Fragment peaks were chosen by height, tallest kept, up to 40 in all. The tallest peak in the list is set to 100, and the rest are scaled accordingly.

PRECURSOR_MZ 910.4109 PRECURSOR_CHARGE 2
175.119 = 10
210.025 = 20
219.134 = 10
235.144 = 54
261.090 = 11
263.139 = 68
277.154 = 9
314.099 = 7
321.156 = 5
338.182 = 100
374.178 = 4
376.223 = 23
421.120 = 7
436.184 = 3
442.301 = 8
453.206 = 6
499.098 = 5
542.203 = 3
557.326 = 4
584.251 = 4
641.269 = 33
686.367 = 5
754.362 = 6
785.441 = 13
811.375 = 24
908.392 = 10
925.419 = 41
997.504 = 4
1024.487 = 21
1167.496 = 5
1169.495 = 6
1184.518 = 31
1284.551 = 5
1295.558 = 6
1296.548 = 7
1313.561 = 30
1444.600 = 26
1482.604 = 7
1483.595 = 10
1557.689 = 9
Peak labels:
- 175.119: y1
- 338.182: y2
- 453.206: y3
- 584.251: y4
- 641.269: y5
- 754.362: y6
- 811.375: y7
- 925.419: y8
- 1024.487: y9
- 1184.518: y10
- 1313.561: y11
- 1444.600: y12
- 1557.689: y13
- 263.139: b2
- 376.223: b3
- 321.156: y2-NH3
- 436.184: y3-NH3
- 908.392: y8-NH3
- 1167.496: y10-NH3
- 1295.558: y11-H2O
- 235.144: a2
- 261.090: internal-ME
- 277.154: internal-YL
- 421.120: internal-MEC[Carbamidomethyl]
Ranking:
- VYLMEC[Carbamidomethyl]VNGIGMDYR - 99%
Modifications: carbamidomethylation on C6
Molecular formula: C78H122N20O24S3
Precursor error: -1.7 ppm
Bonds covered: 13 of 14
Protein's organism: Salmo salar

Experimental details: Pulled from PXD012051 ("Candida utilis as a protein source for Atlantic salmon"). Taxon: Salmo salar. Recorded for this sample: material: blood plasma. Proteolytic enzyme: trypsin. The mass spectrometer used for acquisition was Q Exactive.